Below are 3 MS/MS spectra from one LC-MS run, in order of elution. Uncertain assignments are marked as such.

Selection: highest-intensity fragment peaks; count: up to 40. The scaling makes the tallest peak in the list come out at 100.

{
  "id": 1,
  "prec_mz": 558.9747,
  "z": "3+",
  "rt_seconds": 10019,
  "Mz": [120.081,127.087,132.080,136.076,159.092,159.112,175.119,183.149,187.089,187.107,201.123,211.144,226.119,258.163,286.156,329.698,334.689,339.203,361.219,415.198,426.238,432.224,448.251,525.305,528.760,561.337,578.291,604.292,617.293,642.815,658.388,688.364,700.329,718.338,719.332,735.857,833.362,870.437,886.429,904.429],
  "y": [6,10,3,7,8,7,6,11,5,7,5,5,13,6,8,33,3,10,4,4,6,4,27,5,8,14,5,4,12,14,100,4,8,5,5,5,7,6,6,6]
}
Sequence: VSP[+15.9949]QLFDTLPLSSVR
Reliability: 55%
Other candidates: none in contention
Peak assignments: 175.119 [y1]; 361.219 [y3]; 448.251 [y4]; 561.337 [y5]; 658.388 [y6]; 329.698 [y6++]; 187.107 [b2]; 688.364 [b6]; 886.429 [b8-H2O]; 159.112 [a2]; 183.149 [LP-CO internal]; 201.123 [LS internal]; 211.144 [LP internal]; 617.293 [P[+15.9949]QLFD internal]; 718.338 [P[+15.9949]QLFDT internal]; 120.081 [immonium F]

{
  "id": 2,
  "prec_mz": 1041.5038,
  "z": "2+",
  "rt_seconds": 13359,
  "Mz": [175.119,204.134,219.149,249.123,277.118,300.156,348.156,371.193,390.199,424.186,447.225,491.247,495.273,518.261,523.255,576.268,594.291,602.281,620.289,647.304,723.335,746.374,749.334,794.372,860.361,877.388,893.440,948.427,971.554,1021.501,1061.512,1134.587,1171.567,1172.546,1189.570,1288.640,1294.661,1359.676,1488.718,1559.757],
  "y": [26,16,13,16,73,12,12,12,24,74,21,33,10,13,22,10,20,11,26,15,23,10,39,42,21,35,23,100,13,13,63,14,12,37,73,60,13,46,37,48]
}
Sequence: FEFVAEAVQLAQEETGEK[+57.0215]
Reliability: 60%
Other candidates: FEFVAEAVQLAQEETGE[+57.0215]K, 10%
Localization is not certain.
Peak assignments for the first candidate: 204.134 [y1]; 390.199 [y3]; 491.247 [y4]; 620.289 [y5]; 749.334 [y6]; 877.388 [y7]; 948.427 [y8]; 1061.512 [y9]; 1189.570 [y10]; 1288.640 [y11]; 1359.676 [y12]; 1488.718 [y13]; 1559.757 [y14]; 277.118 [b2]; 424.186 [b3]; 523.255 [b4]; 594.291 [b5]; 723.335 [b6]; 794.372 [b7]; 893.440 [b8]; 1021.501 [b9]; 1134.587 [b10]; 602.281 [y5-H2O]; 860.361 [y7-NH3]; 1171.567 [y10-H2O]; 1172.546 [y10-NH3]; 249.123 [a2]; 300.156 [VAE internal]; 371.193 [VAEA internal]; 447.225 [EFVA internal]

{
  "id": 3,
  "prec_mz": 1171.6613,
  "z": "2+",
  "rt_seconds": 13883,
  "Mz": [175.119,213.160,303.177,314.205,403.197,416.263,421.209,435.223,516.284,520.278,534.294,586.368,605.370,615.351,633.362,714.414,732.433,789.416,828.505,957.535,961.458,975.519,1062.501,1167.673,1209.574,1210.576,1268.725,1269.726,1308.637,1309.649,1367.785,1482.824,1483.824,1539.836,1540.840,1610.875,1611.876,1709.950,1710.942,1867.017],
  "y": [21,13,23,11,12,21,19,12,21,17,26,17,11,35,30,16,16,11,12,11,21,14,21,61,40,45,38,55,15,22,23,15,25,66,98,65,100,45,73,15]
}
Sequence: no peptide assigned

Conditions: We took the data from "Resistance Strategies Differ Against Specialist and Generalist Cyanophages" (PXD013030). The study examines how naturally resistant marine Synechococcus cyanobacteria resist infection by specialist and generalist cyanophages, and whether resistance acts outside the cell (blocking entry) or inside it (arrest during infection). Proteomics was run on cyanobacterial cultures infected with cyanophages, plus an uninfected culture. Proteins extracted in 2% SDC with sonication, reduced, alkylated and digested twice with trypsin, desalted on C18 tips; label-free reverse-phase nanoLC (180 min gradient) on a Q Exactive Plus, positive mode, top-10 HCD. The sample: organism: Synechococcus; treatment: cyanophage infection. enzyme=trypsin. Peptide fragmentation: HCD.